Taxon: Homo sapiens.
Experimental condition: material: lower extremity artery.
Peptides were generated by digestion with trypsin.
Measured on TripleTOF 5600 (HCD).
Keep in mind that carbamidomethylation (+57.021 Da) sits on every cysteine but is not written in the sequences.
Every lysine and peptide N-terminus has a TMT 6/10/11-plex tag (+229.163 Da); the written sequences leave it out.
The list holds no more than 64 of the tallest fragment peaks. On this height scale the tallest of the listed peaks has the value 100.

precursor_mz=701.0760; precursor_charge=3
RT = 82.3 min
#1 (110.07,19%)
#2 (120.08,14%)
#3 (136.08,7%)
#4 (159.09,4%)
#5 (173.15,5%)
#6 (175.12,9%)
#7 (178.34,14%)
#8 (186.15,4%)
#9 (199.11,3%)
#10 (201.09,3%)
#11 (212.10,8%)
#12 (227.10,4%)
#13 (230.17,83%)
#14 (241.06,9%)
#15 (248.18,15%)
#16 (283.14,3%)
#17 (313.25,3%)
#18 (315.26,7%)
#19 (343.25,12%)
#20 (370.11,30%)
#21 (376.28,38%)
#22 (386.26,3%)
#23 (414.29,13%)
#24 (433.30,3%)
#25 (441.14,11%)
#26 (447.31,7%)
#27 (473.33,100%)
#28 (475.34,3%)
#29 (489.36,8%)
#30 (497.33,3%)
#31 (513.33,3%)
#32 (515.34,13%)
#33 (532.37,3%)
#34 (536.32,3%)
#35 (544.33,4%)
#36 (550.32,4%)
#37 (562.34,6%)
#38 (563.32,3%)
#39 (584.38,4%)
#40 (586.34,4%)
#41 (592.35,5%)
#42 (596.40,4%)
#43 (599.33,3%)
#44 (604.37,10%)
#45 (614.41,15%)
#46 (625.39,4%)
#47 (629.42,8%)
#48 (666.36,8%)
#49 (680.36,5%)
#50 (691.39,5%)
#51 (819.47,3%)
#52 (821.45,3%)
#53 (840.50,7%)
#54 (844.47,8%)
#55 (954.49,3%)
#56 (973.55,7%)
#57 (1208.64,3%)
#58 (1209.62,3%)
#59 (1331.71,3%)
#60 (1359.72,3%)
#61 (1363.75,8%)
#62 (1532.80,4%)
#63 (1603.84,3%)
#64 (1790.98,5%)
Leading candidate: LAPNIPLEMELPGVK plus a sodium ion in place of a proton (+21.982 Da), site not determined, probability 0.90
Protein: PDZ and LIM domain protein 3 (PDLIM3, Q53GG5); Species: Homo sapiens
Matched peaks: 376.28 -> y1 +K; 475.34 -> y2 +V; 532.37 -> y3 +G; 629.42 -> y4 +P; 1363.75 -> y10; 844.47 -> y13²⁺ +PNI; 343.25 -> b1 +L; 414.29 -> b2 +A; 625.39 -> b4 +PN; 1359.72 -> b10; 515.34 -> y3-NH3; 315.26 -> a1; 230.17 -> tag ion